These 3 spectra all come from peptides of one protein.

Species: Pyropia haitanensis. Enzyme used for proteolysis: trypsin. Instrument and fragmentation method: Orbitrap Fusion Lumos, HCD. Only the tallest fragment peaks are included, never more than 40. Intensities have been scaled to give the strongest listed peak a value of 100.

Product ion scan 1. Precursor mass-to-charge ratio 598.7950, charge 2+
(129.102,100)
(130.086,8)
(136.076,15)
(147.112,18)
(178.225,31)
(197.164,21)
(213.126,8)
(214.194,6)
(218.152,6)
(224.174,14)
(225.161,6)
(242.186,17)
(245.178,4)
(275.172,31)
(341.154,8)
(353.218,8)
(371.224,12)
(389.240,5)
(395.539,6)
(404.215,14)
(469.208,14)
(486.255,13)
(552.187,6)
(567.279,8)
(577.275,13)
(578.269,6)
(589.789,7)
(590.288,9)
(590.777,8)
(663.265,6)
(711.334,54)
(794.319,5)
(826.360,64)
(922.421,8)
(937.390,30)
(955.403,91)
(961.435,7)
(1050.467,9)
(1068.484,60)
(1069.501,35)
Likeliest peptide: KLEN(deam)GSYEGAK
Conf.: 99%
Competing matches: nothing close
Assignments: y1 (147.112), y2 (218.152), y3 (275.172), y4 (404.215), y5 (567.279), y7 (711.334), y8 (826.360), y9 (955.403), y10 (1068.484), b2 (242.186), b3 (371.224), b4 (486.255), b8 (922.421), b10 (1050.467), y1-18 (129.102), y1-17 (130.086), y9-18 (937.390), b2-18 (224.174), b2-17 (225.161), b3-18 (353.218), b9-18 (961.435), a2 (214.194), p-18^2+ (589.789), p-17^2+ (590.288), Y immonium (136.076)

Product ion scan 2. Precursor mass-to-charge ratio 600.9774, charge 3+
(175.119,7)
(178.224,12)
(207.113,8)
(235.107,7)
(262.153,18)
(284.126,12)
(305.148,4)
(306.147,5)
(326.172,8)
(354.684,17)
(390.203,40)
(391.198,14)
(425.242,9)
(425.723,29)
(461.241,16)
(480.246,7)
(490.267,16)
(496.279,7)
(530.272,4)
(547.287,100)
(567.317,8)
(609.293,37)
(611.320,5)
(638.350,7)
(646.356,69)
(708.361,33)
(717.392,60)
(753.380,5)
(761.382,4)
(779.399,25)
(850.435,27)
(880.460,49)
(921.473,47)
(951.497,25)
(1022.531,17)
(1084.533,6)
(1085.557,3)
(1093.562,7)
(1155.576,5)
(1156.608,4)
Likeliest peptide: PADPVEVAAAYAVGVESR
Conf.: 99%
Competing matches: nothing close
Assignments: y1 (175.119), y2 (262.153), y3 (391.198), y4 (490.267), y5 (547.287), y6 (646.356), y7 (717.392), y8 (880.460), y9 (951.497), y10 (1022.531), y11 (1093.562), b3 (284.126), b5 (480.246), b6 (609.293), b7 (708.361), b8 (779.399), b9 (850.435), b10 (921.473), b11 (1084.533), b12 (1155.576), b8-18 (761.382), internal-AY-28 (207.113), internal-AY (235.107), internal-AAY (306.147), internal-PVE (326.172), internal-PVEV (425.242), internal-PVEVA (496.279), internal-PVEVAA (567.317)

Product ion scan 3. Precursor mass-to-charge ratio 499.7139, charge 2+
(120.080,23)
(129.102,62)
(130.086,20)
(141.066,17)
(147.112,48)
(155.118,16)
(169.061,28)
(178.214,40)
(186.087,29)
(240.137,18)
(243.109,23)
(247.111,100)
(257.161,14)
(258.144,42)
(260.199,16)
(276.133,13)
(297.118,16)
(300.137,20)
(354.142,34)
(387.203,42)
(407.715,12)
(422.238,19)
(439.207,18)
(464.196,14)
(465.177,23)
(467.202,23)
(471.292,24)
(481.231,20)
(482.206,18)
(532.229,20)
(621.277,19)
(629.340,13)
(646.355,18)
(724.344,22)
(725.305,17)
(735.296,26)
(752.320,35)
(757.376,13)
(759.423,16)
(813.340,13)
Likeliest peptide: ANSGHPGMPM
Conf.: 99%
Competing matches: nothing close
Assignments: y2 (247.111), y5 (532.229), y8 (813.340), y9^2+ (464.196), b2 (186.087), b5 (467.202), b7 (621.277), b8 (752.320), b2-17 (169.061), b8-17 (735.296), a5 (439.207)

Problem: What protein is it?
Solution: Uncharacterized protein (I4F81_011448, A0ACC3CFC2, Pyropia yezoensis).

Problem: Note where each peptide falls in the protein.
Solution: ANSGHPGMPM (92-101), PADPVEVAAAYAVGVESR (565-582), KLENGSYEGAK (597-607).

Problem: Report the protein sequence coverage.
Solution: 39 of 733 residues; coverage 5%.